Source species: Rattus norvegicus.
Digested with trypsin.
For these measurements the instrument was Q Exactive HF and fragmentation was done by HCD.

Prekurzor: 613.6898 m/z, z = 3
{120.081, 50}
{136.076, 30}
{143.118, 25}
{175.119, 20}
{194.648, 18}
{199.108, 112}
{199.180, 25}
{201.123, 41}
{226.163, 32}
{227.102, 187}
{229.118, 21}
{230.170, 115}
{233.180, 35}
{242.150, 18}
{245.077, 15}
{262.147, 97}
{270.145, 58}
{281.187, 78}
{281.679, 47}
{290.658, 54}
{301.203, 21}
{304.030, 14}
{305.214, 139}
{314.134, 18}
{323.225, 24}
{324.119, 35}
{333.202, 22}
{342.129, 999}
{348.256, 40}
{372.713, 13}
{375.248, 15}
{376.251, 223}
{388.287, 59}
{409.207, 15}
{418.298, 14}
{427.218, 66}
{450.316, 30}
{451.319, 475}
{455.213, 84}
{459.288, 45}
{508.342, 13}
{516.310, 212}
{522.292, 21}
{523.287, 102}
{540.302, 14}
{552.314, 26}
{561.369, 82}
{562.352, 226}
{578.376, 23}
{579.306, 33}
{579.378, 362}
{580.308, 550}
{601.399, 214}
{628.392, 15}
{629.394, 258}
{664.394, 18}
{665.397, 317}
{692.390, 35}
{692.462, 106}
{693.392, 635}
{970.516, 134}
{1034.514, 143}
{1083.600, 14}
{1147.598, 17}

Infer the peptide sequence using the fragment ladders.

The precursor has m/z 613.6898 and charge 3+, which gives a neutral mass of 1838.048 Da.

y ions: C-terminus first, starting mass water plus a proton (19.018):
y1 451.319: +432.301 = K(+304.21)
y2 579.378: +128.059 = Q
y3 692.462: +113.084 = L/I
From the end of the y ladder to the whole peptide (MH+): 1146.59 = an open gap

b series (read from the N-terminus; start 1.007, a proton):
b1 376.251: +375.244 = A with the terminal +304.21
b2 523.287: +147.036 = M(+15.99)
b3 580.308: +57.021 = G
b4 693.392: +113.084 = L/I
b 1034.514: +341.122 = an open gap
b 1147.598: +113.084 = L/I
Last b -> MH+ - H2O (whole peptide): 673.45 = an open gap

These steps get as far as (+304.21)-AM(+15.99)GL<gap 341.122>LLQK(+304.21), leaving the gaps open. Read L as L or I.

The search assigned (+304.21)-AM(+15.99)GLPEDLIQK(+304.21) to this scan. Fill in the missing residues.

PED accounts for the 341.122 gap (calc. 341.122).
Calculated mass 1838.047 Da; observed 1838.048 Da.

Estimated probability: 0.99
Interpreted peaks:
199.108,internal-PE-CO
201.123,internal-DL-CO
226.163,y1^2
227.102,internal-PE
229.118,internal-DL
242.150,internal-IQ
245.077,internal-ED
281.679,y2-NH3^2
305.214,tag ion
324.119,internal-PED-H2O
342.129,internal-PED
348.256,a1
376.251,b1
451.319,y1
455.213,internal-LPED
459.288,b2-CH4SO
516.310,y6-H2O^2
523.287,b2
552.314,a3
561.369,y2-H2O
562.352,y2-NH3
579.378,y2
580.308,b3
629.394,b4-CH4SO
665.397,a4
692.462,y3
693.392,b4
970.516,b7-CH4SO
1034.514,b7
1083.600,b8-CH4SO
1147.598,b8